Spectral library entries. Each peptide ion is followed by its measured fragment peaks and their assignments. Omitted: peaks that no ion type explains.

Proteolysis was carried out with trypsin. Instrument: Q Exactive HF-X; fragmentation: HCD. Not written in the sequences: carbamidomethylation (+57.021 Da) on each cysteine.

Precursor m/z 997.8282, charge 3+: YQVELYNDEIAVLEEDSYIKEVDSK
- 101.073 = 5 Imm-Q
- 129.104 = 5 y1-H2O
- 136.078 = 69 Imm-Y
- 147.115 = 6 y1
- 215.142 = 3 internal EL-CO
- 228.138 = 4 internal QV
- 229.122 = 9 internal VE
- 234.148 = 23 y2
- 243.137 = 5 internal EL
- 264.139 = 5 a2
- 274.125 = 4 b2-H2O
- 275.107 = 17 b2-NH3
- 292.134 = 100 b2
- 342.210 = 6 internal VEL
- 349.177 = 10 y3
- 359.124 = 4 internal NDE
- 391.204 = 20 b3
- 448.249 = 7 y4
- 520.248 = 12 b4
- 522.193 = 4 internal YNDE
- 577.291 = 8 y5
- 633.330 = 6 b5
- 705.389 = 12 y6
- 818.483 = 5 y7
- 862.942 = 4 y15²⁺
- 919.475 = 4 y16²⁺
- 984.003 = 4 y17²⁺
- 1041.512 = 4 y18²⁺
- 1068.577 = 7 y9
- 1098.542 = 10 y19²⁺
- 1180.093 = 18 y20²⁺
- 1183.598 = 5 y10
- 1236.626 = 10 y21²⁺
- 1301.146 = 10 y22²⁺
- 1312.642 = 6 y11
- 1350.679 = 17 y23²⁺
- 1441.696 = 11 y12
- 1554.773 = 16 y13
- 1653.841 = 6 y14
- 1724.875 = 9 y15
Assignment confidence: secure, 99%

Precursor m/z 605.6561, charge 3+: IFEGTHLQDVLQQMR
- 104.055 = 8 Imm-M
- 110.073 = 15 Imm-H
- 120.083 = 78 Imm-F
- 175.122 = 13 y1
- 233.168 = 100 a2
- 239.117 = 5 internal TH
- 251.153 = 6 internal HL
- 261.164 = 37 b2
- 277.122 = 6 internal FE
- 296.139 = 7 internal GTH
- 306.164 = 6 y2
- 425.183 = 8 internal EGTH
- 434.224 = 14 y3
- 562.284 = 28 y4
- 634.343 = 24 y10²⁺
- 675.370 = 29 y5
- 685.347 = 11 b6
- 713.377 = 25 y12²⁺
- 768.894 = 37 y13-H2O²⁺
- 774.442 = 15 y6
- 777.899 = 47 y13²⁺
- 842.431 = 6 y14-H2O²⁺
- 851.436 = 69 y14²⁺
- 889.465 = 23 y7
- 1000.502 = 6 y8-NH3
- 1017.529 = 38 y8
- 1041.524 = 7 b9
- 1130.617 = 27 y9
Assignment confidence: secure, 99%

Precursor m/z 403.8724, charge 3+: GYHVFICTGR
- 110.073 = 20 Imm-H
- 120.083 = 84 Imm-F
- 133.045 = 29 Imm-C(cam)
- 136.078 = 35 Imm-Y
- 158.095 = 22 y1-NH3
- 175.122 = 93 y1
- 232.144 = 26 y2
- 247.117 = 11 y4²⁺
- 333.193 = 80 y3
- 358.156 = 37 b3
- 457.226 = 48 b4
- 476.198 = 12 y4-NH3
- 493.225 = 100 y4
- 576.300 = 15 a5
- 604.296 = 45 b5
Assignment confidence: secure, 99%

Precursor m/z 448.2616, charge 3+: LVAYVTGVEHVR
- 102.057 = 7 Imm-E
- 110.073 = 12 Imm-H
- 136.078 = 95 Imm-Y
- 158.095 = 5 y1-NH3
- 175.122 = 31 y1
- 185.168 = 100 a2
- 213.163 = 35 b2
- 284.199 = 5 b3
- 334.182 = 12 internal VAY
- 348.698 = 7 y6²⁺
- 366.182 = 14 internal VEH
- 399.222 = 24 y7²⁺
- 411.251 = 13 y3
- 439.755 = 19 y8-H2O²⁺
- 540.296 = 19 y4
- 639.369 = 8 y5
- 696.388 = 43 y6
- 797.438 = 79 y7
- 896.506 = 31 y8
Assignment confidence: secure, 99%